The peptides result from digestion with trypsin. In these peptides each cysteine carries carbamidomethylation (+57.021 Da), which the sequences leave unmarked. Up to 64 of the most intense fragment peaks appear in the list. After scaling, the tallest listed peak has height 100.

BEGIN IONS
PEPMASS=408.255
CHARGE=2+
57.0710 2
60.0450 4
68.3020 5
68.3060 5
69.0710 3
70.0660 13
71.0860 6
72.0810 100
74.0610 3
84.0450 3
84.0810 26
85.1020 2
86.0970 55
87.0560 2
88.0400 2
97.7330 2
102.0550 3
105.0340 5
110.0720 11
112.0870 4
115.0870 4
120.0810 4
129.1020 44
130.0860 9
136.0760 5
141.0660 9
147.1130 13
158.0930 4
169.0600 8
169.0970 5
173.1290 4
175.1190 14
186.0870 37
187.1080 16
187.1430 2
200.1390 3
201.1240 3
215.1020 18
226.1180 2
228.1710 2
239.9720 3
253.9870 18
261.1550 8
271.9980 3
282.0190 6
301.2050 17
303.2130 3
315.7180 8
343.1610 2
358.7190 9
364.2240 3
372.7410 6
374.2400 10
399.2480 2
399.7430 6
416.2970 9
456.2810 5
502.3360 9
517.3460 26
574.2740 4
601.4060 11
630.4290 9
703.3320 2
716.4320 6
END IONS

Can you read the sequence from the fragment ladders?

The precursor is at m/z 408.255, its charge is 2+, and its neutral mass is 814.495 Da.

y series from the C-terminal end, starting value H2O + H+ (19.018):
y1 147.1130: +128.0952 = K
y2 261.1550: +114.0420 = N
y3 374.2400: +113.0850 = L/I
y4 502.3360: +128.0960 = K
y5 601.4060: +99.0700 = V
y6 716.4320: +115.0260 = D
Taking the last y ion from MH+ leaves 99.07 = V

Result: VDVKLNK, 814.491 Da (calculated). The steps do not tell L from I, so the letters chosen there are not shown by the ladders.

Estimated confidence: 0.99
Marked peaks: 72.0810 (immonium V), 86.0970 (immonium L/I), 129.1020 (y1-H2O+), 84.0810 (immonium K-NH3), 215.1020 (b2+), 301.2050 (y5++), 187.1080 (a2+), 147.1130 (y1+), 601.4060 (y5+), 374.2400 (y3+), 358.7190 (y6++), 502.3360 (y4+), 130.0860 (y1-NH3+), 261.1550 (y2+), 399.7430 (parent-NH3++), 716.4320 (y6+), 456.2810 (internal DVKL), 88.0400 (immonium D), 228.1710 (internal VK), 87.0560 (immonium N), 399.2480 (parent-H2O++)